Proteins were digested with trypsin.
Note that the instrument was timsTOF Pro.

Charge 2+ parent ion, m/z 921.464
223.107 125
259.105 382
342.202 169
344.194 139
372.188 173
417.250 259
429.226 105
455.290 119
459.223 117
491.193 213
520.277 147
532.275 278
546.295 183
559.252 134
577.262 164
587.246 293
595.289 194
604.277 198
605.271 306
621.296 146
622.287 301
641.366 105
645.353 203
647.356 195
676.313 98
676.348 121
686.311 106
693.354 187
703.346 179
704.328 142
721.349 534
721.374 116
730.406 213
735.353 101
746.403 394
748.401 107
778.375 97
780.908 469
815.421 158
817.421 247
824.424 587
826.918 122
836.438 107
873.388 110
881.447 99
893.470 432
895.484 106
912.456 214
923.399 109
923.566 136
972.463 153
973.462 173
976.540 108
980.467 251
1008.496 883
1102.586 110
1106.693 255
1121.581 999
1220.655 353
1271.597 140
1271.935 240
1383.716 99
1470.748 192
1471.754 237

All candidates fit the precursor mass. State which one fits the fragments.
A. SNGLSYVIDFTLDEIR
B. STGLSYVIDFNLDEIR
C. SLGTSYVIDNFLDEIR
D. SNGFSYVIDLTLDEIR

A

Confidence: 99%
Peaks accounted for: 1121.581 is y9; 1008.496 is y8; 721.349 is b7; 893.470 is y7; 746.403 is y6; 259.105 is b3; 1220.655 is y10; 622.287 is b6; 532.275 is y4; 417.250 is y3; 817.421 is b8-NH3; 1471.754 is y12+i; 912.456 is prec-H2O(2+); 645.353 is y5; 604.277 is b6-H2O; 1470.748 is y12; 693.354 is a7; 703.346 is b7-H2O; 372.188 is b4; 704.328 is b7-NH3; 344.194 is a4; 459.223 is b5; 1383.716 is y11